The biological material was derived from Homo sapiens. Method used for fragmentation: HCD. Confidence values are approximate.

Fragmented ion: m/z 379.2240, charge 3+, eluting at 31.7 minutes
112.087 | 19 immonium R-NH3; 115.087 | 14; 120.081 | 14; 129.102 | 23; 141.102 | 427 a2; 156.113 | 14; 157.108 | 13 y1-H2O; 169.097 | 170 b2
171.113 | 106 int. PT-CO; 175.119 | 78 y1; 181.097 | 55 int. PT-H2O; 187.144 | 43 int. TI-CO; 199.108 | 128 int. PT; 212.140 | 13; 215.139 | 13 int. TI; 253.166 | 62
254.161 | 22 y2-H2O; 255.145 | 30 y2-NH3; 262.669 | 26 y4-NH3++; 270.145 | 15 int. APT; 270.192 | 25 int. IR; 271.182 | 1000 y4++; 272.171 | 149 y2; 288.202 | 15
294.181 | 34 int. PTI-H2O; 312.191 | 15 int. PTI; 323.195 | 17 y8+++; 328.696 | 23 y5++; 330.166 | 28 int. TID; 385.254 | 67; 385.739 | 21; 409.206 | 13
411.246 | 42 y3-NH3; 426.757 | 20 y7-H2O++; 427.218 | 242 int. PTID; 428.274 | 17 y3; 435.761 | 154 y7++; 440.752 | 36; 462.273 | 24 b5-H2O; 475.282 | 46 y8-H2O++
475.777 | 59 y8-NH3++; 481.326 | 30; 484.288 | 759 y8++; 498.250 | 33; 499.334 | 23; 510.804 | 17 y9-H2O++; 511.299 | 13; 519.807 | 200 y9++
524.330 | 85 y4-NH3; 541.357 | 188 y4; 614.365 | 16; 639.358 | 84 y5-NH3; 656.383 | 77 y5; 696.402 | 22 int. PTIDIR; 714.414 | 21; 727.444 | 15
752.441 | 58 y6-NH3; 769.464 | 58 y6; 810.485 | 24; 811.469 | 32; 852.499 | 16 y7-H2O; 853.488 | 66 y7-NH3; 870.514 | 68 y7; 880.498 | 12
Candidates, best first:
- PAPTIDIRPR - 99%
Molecular formula: C50H86N16O14 | Theoretical neutral mass: 1134.6509 Da | Cleavages seen: 9 of 9